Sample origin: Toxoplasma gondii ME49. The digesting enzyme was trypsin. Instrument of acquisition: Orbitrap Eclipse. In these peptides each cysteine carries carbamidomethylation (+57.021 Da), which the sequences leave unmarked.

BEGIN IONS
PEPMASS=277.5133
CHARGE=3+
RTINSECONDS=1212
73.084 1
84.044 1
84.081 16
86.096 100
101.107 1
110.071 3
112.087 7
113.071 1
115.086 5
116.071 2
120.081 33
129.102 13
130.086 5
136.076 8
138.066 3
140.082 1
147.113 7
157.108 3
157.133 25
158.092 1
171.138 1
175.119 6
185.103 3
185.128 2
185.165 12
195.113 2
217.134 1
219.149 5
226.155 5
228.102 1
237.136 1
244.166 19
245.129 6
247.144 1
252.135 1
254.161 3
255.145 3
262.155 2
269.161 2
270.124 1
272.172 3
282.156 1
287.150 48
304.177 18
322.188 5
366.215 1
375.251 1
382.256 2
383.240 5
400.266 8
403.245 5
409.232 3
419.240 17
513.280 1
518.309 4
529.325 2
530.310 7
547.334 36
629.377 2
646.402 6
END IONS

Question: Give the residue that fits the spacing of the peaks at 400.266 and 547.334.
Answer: The match is phenylalanine (F): gap 147.068, residue mass 147.068.

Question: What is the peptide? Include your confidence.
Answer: ALVFRPK [99%]

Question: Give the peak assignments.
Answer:
147.113: y1
244.166: y2
400.266: y3
547.334: y4
646.402: y5
185.128: b2
129.102: y1-H2O
130.086: y1-NH3
226.155: y2-H2O
382.256: y3-H2O
383.240: y3-NH3
529.325: y4-H2O
530.310: y4-NH3
629.377: y5-NH3
157.133: a2
219.149: int. VF-CO
247.144: int. VF
254.161: int. RP
304.177: int. FR
403.245: int. VFR
84.081: imm. K-NH3
86.096: imm. L/I
101.107: imm. K
112.087: imm. R-NH3
120.081: imm. F

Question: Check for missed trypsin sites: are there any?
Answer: Zero missed sites.